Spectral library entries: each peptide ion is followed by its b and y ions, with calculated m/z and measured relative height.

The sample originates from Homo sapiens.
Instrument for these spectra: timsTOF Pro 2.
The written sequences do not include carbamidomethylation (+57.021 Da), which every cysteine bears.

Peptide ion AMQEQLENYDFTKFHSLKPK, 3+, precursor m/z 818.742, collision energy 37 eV
244.166	65	y2
331.143	75	b3
372.261	62	y3
460.186	35	b4
543.327	44	y9++
588.245	47	b5
616.861	27	y10++
674.375	11	y11++
701.329	61	b6
709.436	29	y6
812.928	100	y13++
830.371	26	b7
856.504	27	y7
877.449	60	y14++
933.991	23	y15++
984.599	10	y8
998.020	49	y16++
1062.542	59	y17++
1085.647	64	y9
1126.571	74	y18++
1154.557	11	b19++
1232.715	65	y10
1624.848	42	y13

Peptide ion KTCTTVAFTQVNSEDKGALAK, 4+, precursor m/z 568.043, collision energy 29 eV
294.197	100	y6++
390.181	22	b3
455.229	10	b8++
459.293	7	y5
491.228	24	b4
516.770	62	y10++
566.304	38	y11++
587.388	56	y6
592.276	7	b5
680.857	40	y13++
691.344	39	b6
702.414	18	y7
754.391	9	y14++
762.381	8	b7
784.375	9	b14++
789.910	33	y15++
831.457	9	y8
918.489	30	y9
1032.532	38	y10
1131.600	17	y11
1360.707	17	y13

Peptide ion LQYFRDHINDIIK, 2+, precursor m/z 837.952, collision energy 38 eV
242.150	71	b2
488.308	32	y4
552.282	100	b4
602.351	28	y5
823.410	57	b6
960.469	71	b7

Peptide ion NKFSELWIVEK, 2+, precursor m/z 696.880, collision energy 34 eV
243.145	98	b2
276.155	59	y2
375.224	57	y3
390.214	93	b3
488.308	20	y4
606.288	45	b5
674.387	38	y5
719.372	82	b6
787.471	84	y6
905.452	43	b7
916.514	100	y7
1003.546	50	y8
1018.536	41	b8
1117.604	20	b9
1150.614	73	y9
1246.647	50	b10

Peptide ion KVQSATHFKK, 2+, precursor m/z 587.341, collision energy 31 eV
228.171	100	b2
275.208	81	y2
356.229	45	b3
422.276	11	y3
514.298	22	b5
559.335	9	y4
615.346	21	b6
660.383	25	y5
731.420	22	y6
752.405	21	b7
818.452	36	y7
899.473	25	b8
946.510	10	y8
1027.568	8	b9
1045.579	24	y9

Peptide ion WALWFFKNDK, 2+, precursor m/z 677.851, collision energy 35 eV
258.124	100	b2
262.140	68	y2
371.208	77	b3
376.183	48	y3
504.278	71	y4
557.287	17	b4
651.346	32	y5
704.355	78	b5
798.414	100	y6
984.494	69	y7
1097.578	17	y8
1168.615	46	y9

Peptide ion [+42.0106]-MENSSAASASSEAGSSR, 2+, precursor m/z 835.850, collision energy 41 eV
303.101	36	b2
406.204	33	y4
417.144	35	b3
477.242	100	y5
504.176	67	b4
591.208	15	b5
606.284	50	y6
662.245	85	b6
693.316	35	y7
733.282	44	b7
780.348	62	y8
851.385	36	y9
938.417	44	y10
1009.454	45	y11
1080.492	39	y12
1167.524	64	y13

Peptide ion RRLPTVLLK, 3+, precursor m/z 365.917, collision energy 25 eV
312.701	87	b5++
362.235	100	b6++
373.281	9	y3
418.777	60	b7++
472.349	54	y4
523.346	30	b4
624.394	6	b5
723.462	27	b6
836.547	8	b7

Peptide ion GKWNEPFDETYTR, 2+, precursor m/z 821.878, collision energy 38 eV
372.203	19	b3
439.230	49	y3
486.246	43	b4
540.278	42	y4
615.289	80	b5
669.320	22	y5
784.347	40	y6
859.410	8	b7
931.416	40	y7
974.437	20	b8
1028.468	100	y8
1103.479	9	b9
1157.511	26	y9
1204.527	17	b10
1271.554	83	y10
1457.633	34	y11
1468.638	9	b12

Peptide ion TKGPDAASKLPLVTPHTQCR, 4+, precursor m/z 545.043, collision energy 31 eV
287.171	73	b3
351.161	21	y5++
399.687	78	y6++
428.730	20	b9++
450.211	24	y7++
463.208	69	y3
499.745	17	y8++
556.287	51	y9++
564.256	100	y4
570.288	17	b6
604.814	76	y10++
641.325	43	b7
701.315	48	y5
725.403	7	y12++
728.357	37	b8
798.368	76	y6
804.438	88	y14++
856.452	8	b9
899.415	65	y7
998.484	24	y8
1111.568	7	y9
1208.620	7	y10